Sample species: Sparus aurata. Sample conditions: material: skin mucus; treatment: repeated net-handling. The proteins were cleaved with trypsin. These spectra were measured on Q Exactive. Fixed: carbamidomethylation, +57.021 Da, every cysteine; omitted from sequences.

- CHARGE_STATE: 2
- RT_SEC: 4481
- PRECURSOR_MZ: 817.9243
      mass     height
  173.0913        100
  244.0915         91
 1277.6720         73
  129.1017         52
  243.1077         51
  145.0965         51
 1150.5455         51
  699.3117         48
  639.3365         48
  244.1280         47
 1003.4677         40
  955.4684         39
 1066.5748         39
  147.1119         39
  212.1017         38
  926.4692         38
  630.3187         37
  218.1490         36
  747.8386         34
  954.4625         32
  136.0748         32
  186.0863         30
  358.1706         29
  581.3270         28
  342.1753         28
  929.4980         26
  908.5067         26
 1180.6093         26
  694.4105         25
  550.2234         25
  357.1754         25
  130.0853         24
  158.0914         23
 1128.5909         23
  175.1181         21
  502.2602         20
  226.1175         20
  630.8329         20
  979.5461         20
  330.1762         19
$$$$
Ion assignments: 147.1119: y1; 218.1490: y2; 581.3270: y5; 694.4105: y6; 908.5067: y8; 979.5461: y9; 1066.5748: y10; 1180.6093: y11; 1277.6720: y12; 639.3365: y12 2+; 173.0913: b2; 244.1280: b3; 358.1706: b4; 129.1017: y1-H2O; 130.0853: y1-NH3; 226.1175: b3-H2O; 145.0965: a2; 330.1762: a4; 158.0914: internal AN-CO; 186.0863: internal AN; 212.1017: internal NP; 136.0748: Imm-Y
Hits:
#1 TAANPNSADVLYTVAK	0.99
Mods: none | Formula: C71H115N19O25 | Intensity explained: 56% | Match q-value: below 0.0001 | Residues whose order the peaks leave open: T1-A2, D9-V10, Y12-V14